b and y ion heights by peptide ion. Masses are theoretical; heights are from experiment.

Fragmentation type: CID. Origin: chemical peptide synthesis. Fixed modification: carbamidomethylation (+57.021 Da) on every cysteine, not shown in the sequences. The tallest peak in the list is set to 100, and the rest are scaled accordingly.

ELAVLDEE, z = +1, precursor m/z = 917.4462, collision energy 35
277.103 2 y2+
314.171 6 b3+
392.130 5 y3+
413.239 18 b4+
505.214 47 y4+
526.324 34 b5+
604.282 39 y5+
641.350 44 b6+
675.320 35 y6+
770.393 100 b7+
788.404 2 y7+

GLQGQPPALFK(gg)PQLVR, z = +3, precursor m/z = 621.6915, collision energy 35
299.171 5 b3+
306.695 2 y5++
356.193 4 b4+
427.764 3 y6++
484.251 15 b5+
501.298 4 y7++
557.840 5 y8++
581.304 2 b6+
593.359 6 y9++
612.383 15 y5+
641.885 1 y10++
674.872 2 b12++
690.411 100 y11++
749.394 2 b8+
754.441 7 y12++
782.952 53 y13++
795.444 2 b14++
846.981 17 y14++
862.478 1 b9+

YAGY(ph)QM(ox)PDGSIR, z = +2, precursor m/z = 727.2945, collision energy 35
235.108 2 b2+
288.203 4 y2+
292.129 3 b3+
375.235 4 y3+
432.257 26 y4+
460.219 3 y8++
535.159 15 b4+
547.283 6 y5+
581.734 2 y9++
610.244 35 y10++
644.336 100 y6+
645.763 40 y11++
663.217 13 b5+
791.372 26 y7+
810.253 25 b6+
907.306 2 b7+
919.430 18 y8+
1022.333 16 b8+
1079.354 2 b9+
1162.460 3 y9+
1166.386 2 b10+
1219.481 11 y10+
1279.470 3 b11+

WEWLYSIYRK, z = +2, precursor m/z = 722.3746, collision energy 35
303.214 4 y2+
316.129 30 b2+
415.232 2 y6++
466.277 16 y3+
471.774 1 y7++
502.208 37 b3+
564.814 100 y8++
579.361 15 y4+
615.293 19 b4+
629.335 8 y9++
649.322 8 b9++
666.393 62 y5+
778.356 8 b5+
829.457 100 y6+
865.388 2 b6+
942.541 52 y7+
1128.620 65 y8+
1141.535 2 b8+
1257.663 4 y9+
1297.636 10 b9+

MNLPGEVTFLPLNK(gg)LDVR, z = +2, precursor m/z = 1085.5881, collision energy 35
389.214 2 y3+
502.298 2 y4+
642.292 2 b6+
741.360 6 b7+
744.436 12 y5+
842.408 3 b8+
857.978 3 y14++
858.479 8 y6+
906.504 67 y15++
963.046 17 y16++
971.563 8 y7+
989.476 8 b9+
1020.068 1 y17++
1068.616 100 y8+
1102.560 13 b10+
1181.700 40 y9+
1312.697 2 b12+
1328.769 21 y10+
1429.816 35 y11+
1528.885 11 y12+
1657.927 1 y13+
1668.878 2 b14+
1714.949 2 y14+
1781.962 2 b15+
1812.001 7 y15+
1896.989 6 b16+
1996.057 2 b17+

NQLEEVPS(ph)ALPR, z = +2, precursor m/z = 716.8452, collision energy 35
243.109 5 b2+
272.172 10 y2+
356.193 7 b3+
385.256 6 y3+
410.210 2 y7++
456.293 3 y4+
474.731 7 y8++
485.235 6 b4+
539.252 2 y9++
595.794 3 y10++
614.278 17 b5+
623.291 41 y5+
659.824 100 y11++
810.399 2 b7+
819.412 8 y7+
948.455 5 y8+
1048.435 1 b9+
1077.498 5 y9+
1161.519 3 b10+
1190.582 7 y10+
1258.572 1 b11+

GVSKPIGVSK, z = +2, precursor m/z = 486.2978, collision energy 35
147.113 2 y1+
157.097 3 b2+
234.145 13 y2+
244.129 4 b3+
364.737 8 y7++
369.729 1 b8++
372.224 6 b4+
390.235 6 y4+
408.253 56 y8++
413.245 2 b9++
457.787 9 y9++
469.277 4 b5+
503.319 1 y5+
582.361 14 b6+
600.372 100 y6+
639.382 2 b7+
728.466 8 y7+
738.451 18 b8+
815.499 29 y8+
825.483 7 b9+

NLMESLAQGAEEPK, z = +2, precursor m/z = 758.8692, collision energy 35
228.134 8 b2+
244.166 25 y2+
359.175 25 b3+
373.208 25 y3+
415.206 33 y8++
471.748 8 y9++
488.217 17 b4+
502.251 25 y4+
515.264 25 y10++
573.288 17 y5+
575.249 17 b5+
630.309 83 y6+
645.306 58 y12++
688.333 42 b6+
701.848 50 y13++
829.405 100 y8+
887.429 25 b8+
942.489 33 y9+
944.451 17 b9+
1015.488 25 b10+
1029.521 50 y10+
1144.530 50 b11+
1158.564 67 y11+
1273.573 50 b12+
1289.604 33 y12+
1370.626 8 b13+

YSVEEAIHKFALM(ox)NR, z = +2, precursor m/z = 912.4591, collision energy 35
289.162 2 y2+
436.197 5 y3+
479.214 3 b4+
516.774 4 y8++
549.281 9 y4+
573.316 3 y9++
602.803 2 b10++
608.835 8 y10++
620.318 26 y5+
673.356 15 y11++
679.293 11 b6+
694.864 1 b12++
737.877 8 y12++
767.387 68 y6+
768.382 18 b13++
787.411 15 y13++
792.377 9 b7+
825.403 1 b14++
830.927 8 y14++
895.482 61 y7+
929.436 33 b8+
1032.541 100 y8+
1057.531 54 b9+
1145.625 30 y9+
1204.600 16 b10+
1216.662 21 y10+
1275.637 16 b11+
1345.704 9 y11+
1388.721 14 b12+
1474.747 4 y12+
1535.756 3 b13+
1649.799 4 b14+

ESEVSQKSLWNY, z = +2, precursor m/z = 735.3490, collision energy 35
296.124 34 y2+
346.124 8 b3+
438.209 2 b8++
445.193 7 b4+
482.203 29 y3+
494.751 2 b9++
513.256 3 y8++
532.225 6 b5+
562.790 3 y9++
587.791 4 b10++
595.287 14 y4+
627.312 12 y10++
644.812 100 b11++
660.284 12 b6+
682.320 13 y5+
788.378 7 b7+
810.414 18 y6+
875.411 6 b8+
938.473 10 y7+
988.495 44 b9+
1025.505 41 y8+
1124.573 9 y9+
1174.574 53 b10+
1253.616 4 y10+
1288.617 4 b11+